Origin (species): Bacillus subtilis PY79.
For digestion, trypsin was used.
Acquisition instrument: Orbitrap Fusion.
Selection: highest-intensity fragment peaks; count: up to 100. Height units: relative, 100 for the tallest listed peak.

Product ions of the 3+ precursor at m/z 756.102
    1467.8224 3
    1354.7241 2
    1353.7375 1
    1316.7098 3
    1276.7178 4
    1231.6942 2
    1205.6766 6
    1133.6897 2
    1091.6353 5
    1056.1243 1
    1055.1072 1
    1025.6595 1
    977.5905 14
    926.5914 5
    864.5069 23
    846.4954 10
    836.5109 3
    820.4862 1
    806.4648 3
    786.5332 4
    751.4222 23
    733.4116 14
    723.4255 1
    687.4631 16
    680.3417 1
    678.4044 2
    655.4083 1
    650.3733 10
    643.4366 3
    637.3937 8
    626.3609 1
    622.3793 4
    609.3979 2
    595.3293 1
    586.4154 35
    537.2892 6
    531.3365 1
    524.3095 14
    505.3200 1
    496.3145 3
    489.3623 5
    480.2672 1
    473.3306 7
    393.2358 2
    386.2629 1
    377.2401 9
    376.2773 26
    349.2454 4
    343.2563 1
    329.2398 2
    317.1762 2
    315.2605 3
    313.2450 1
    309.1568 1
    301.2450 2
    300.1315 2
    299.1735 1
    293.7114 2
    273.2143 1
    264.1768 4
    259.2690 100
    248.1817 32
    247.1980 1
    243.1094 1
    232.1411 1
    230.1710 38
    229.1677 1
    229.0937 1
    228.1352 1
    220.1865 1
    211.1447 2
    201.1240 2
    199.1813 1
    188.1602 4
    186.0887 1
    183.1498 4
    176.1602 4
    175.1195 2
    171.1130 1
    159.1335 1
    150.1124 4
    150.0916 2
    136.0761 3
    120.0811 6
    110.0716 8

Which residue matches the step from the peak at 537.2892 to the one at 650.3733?
They sit 113.0841 apart, and that matches leucine or isoleucine (L/I) (residue mass 113.0841).

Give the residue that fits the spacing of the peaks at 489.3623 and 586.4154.
Taking the difference yields 97.0531, in agreement with proline (P), residue mass 97.0528.

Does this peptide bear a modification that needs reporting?
Yes, it bears a TMT 6/10/11-plex tag on the N-terminus, oxidation on M12 and a TMT 6/10/11-plex tag on K17.

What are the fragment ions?
y1 376.2773
y2 489.3623
y3 586.4154
y3^2 293.7114
y4 687.4631
y5 786.5332
b1 393.2358
b2 480.2672
b3 537.2892
b4 650.3733
b5 751.4222
b6 864.5069
b7 977.5905
b8 1091.6353
b9 1205.6766
b10 1276.7178
y7-64 926.5914
b5-18 733.4116
b6-18 846.4954
b11-17 1316.7098
a4 622.3793
a5 723.4255
a6 836.5109
internal NAG 243.1094
internal NNA 300.1315
Y immonium 136.0761
cleaved tag 230.1710

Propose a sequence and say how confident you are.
{"(+229.16)-YSGITLINNAGM(+15.99)VTPIK(+229.16)": "99%"}

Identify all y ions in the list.
y1, y2, y3, y4 and y5.